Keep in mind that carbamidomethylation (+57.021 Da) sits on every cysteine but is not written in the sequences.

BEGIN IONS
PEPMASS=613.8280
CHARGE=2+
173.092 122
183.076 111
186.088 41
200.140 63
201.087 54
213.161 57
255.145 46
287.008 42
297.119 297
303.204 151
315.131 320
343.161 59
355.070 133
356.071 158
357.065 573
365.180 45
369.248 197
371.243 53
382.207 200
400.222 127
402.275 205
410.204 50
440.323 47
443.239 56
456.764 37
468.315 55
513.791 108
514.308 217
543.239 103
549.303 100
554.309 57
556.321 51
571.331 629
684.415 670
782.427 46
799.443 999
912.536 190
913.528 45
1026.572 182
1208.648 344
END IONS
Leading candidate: EANIDLGPNRK
Match probability: 99%
Modified residues: none
Theoretical neutral mass: 1225.6415 Da
Matched intensity: 67%
Backbone bonds with an ion: 7 of 10
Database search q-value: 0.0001
Protein: tRNA (guanine(9)-N(1))-methyltransferase (LOC113504605, A0A7E5WR24)
Taxon: Trichoplusia ni
Precursor neutral mass: 1225.641 Da
Residues whose order the peaks leave open: P8-K11
Interpreted peaks:
173.092 a2
183.076 b2-H2O
186.088 AN internal
201.087 b2
297.119 b3-H2O
315.131 b3
343.161 NID internal
382.207 LGPN internal
400.222 y7^2
410.204 b4-H2O
456.764 y8^2
513.791 y9^2
514.308 y4
543.239 b5
549.303 y10^2
554.309 y5-NH3
571.331 y5
684.415 y6
782.427 y7-NH3
799.443 y7
912.536 y8
1026.572 y9

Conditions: The study's record names Spodoptera frugiperda and Trichoplusia ni. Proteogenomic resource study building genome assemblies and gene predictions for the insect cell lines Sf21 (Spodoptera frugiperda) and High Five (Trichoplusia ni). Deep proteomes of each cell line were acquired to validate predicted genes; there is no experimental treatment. Recorded for this sample: strain: High Five; material: cells; extract: tryptic peptides, high pH reversed-phase prefractionated; method: MaxQuant Andromeda peak list, HCD FTMS. The digesting enzyme was trypsin. Processing: isotope clusters collapsed and converted to charge 1; other peaks left as measured.